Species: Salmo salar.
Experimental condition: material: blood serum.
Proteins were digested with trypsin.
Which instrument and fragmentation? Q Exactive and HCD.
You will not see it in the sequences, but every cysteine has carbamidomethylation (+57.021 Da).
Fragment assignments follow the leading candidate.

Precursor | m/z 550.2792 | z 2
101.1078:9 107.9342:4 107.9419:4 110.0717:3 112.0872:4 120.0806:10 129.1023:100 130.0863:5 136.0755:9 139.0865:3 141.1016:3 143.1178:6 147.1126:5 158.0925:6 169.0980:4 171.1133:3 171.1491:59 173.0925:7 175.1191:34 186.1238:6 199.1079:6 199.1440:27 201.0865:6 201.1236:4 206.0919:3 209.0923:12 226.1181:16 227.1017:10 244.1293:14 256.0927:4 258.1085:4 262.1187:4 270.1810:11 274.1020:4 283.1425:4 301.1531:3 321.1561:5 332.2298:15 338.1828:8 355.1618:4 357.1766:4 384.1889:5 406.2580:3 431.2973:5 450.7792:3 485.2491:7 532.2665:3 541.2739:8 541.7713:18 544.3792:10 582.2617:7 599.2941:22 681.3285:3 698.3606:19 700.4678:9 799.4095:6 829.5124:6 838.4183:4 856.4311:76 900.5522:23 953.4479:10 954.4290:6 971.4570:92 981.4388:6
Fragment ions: [(971.4570, "y8"), (856.4311, "y7"), (175.1191, "y1"), (599.2941, "y4"), (698.3606, "y5"), (541.7713, "parent-NH3 2+"), (226.1181, "b2-H2O"), (244.1293, "b2"), (227.1017, "b2-NH3"), (120.0806, "immonium F"), (953.4479, "y8-H2O"), (101.1078, "a1"), (136.0755, "immonium Y"), (541.2739, "parent-H2O 2+"), (338.1828, "y2"), (582.2617, "y4-NH3"), (485.2491, "y3"), (158.0925, "y1-NH3"), (799.4095, "y6"), (954.4290, "y8-NH3"), (321.1561, "y2-NH3"), (384.1889, "b4-H2O"), (256.0927, "internal DGT-H2O"), (838.4183, "y7-H2O"), (274.1020, "internal DGT"), (112.0872, "immonium R-NH3"), (201.1236, "internal TV"), (283.1425, "b3-H2O"), (262.1187, "internal NF"), (301.1531, "b3")]
ID: KDGTVNFYR
Posterior probability: 99%
Elemental formula: C49H74N14O15
Error: -1.8 ppm
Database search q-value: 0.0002
Source protein: Microfibril-associated glycoprotein 4 (MFAP4, B5XCK0)
Position in protein: 76-84
Organism: Salmo salar
Neutral mass: 1098.544 Da